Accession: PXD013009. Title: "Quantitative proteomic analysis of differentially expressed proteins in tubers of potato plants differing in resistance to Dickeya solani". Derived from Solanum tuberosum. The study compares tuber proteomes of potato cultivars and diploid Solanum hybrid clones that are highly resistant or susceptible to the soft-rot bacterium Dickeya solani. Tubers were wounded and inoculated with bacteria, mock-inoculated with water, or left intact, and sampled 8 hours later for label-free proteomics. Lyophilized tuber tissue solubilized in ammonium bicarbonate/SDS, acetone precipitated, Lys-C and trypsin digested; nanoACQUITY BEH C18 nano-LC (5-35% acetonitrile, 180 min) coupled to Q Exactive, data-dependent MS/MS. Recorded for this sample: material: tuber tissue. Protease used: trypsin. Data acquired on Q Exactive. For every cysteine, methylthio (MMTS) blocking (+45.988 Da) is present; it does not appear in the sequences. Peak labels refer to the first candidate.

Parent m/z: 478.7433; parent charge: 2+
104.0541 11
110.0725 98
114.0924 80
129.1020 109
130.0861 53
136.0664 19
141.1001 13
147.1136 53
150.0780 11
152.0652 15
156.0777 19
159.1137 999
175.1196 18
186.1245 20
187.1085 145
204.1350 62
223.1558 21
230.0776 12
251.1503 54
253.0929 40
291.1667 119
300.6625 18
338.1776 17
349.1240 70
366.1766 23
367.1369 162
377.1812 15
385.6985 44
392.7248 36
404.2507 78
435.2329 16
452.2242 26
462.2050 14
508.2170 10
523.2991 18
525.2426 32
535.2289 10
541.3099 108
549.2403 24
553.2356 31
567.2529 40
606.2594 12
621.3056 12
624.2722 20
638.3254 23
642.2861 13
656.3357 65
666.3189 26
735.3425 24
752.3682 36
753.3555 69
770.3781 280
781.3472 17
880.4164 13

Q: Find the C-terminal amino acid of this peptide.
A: K, lysine.

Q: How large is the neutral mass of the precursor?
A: First m/z − 1.00728, then × 2: 955.472 Da.

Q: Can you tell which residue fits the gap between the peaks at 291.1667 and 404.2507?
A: The gap comes to 113.0840. The residue that fits is leucine or isoleucine (L/I), residue mass 113.0841.

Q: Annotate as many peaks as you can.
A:
147.1136,y1 +K
204.1350,y2 +G
291.1667,y3 +S
404.2507,y4 +L
541.3099,y5 +H
656.3357,y6 +D
770.3781,y7 +N
385.6985,y7²⁺
435.2329,y8²⁺ +V
187.1085,b2 +SV
553.2356,b5 +NDH
666.3189,b6 +L
753.3555,b7 +S
377.1812,b7²⁺
129.1020,y1-H2O
130.0861,y1-NH3
186.1245,y2-H2O
523.2991,y5-H2O
638.3254,y6-H2O
752.3682,y7-H2O
535.2289,b5-H2O
735.3425,b7-H2O
159.1137,a2
525.2426,a5
223.1558,internal HL-CO
230.0776,internal ND
251.1503,internal HL
253.0929,internal DH
366.1766,internal DHL
367.1369,internal NDH
110.0725,immonium H

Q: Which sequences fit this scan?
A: SVNDHLSGK (prob. 99%)

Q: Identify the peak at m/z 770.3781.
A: You are looking at y7 at m/z 770.3781, which corresponds to the last 7 residues (NDHLSGK), charge 1+.

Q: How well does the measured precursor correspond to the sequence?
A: Expected m/z 478.7434; deviation -0.3 ppm.